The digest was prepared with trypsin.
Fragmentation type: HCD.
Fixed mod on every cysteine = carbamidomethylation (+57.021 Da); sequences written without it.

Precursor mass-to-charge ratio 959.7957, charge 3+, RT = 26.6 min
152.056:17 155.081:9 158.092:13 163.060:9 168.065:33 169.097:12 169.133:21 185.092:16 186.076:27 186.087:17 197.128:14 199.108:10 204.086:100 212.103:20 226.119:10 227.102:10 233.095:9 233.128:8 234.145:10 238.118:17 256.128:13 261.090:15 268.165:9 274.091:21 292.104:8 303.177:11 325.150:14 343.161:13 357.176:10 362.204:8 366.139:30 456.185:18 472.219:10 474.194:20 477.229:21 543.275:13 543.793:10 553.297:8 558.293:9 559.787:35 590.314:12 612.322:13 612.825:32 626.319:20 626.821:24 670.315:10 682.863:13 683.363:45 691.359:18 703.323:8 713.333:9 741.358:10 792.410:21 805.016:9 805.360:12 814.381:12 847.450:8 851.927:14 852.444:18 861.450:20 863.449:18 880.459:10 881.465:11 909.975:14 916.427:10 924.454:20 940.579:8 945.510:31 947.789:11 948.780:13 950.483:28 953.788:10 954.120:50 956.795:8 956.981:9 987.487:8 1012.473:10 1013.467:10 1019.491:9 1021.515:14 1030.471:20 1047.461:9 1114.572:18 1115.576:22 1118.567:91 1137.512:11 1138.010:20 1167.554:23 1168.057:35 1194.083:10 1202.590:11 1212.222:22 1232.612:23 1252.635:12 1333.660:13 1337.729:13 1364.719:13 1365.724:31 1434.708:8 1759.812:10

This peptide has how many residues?
Residues: 30.

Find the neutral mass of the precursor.
First m/z − 1.00728, then × 3: 2876.365 Da.

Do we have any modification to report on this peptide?
No modifications to list.

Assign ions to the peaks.
- 1118.567: y(11)
- 954.120: prec-NH3+++
- 559.787: y(11)++
- 950.483: y(9)
- 1232.612: y(12)
- 477.229: y(4)
- 792.410: y(7)
- 1030.471: b(11)
- 474.194: b(5)
- 924.454: y(19)++
- 691.359: y(6)
- 456.185: b(5)-H2O
- 863.449: y(8)
- 186.087: b(2)
- 238.118: internal-PSA-H2O
- 1021.515: y(10)
- 1333.660: y(13)
- 158.092: a(2)
- 256.128: internal-PSA
- 343.161: internal-PSAS
- 590.314: y(5)
- 1202.590: y(25)++
- 953.788: prec-H2O+++
- 741.358: b(8)
- 1013.467: b(11)-H2O iso1
- 357.176: internal-LDQ
- 1012.473: b(11)-H2O
- 1194.083: y(25)-NH3++
- 1759.812: b(19)
- 670.315: b(7)
- 234.145: y(2)
- 268.165: internal-PVA
- 362.204: y(3)
- 1434.708: y(14)

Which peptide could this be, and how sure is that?
1. NANSSPVASTTPSASATTNPASATTLDQSK (prob. 99%)

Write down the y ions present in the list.
y2, y3, y4, y5, y6, y7, y8, y9, y10, y11, y12, y13, y14, y19 and y25.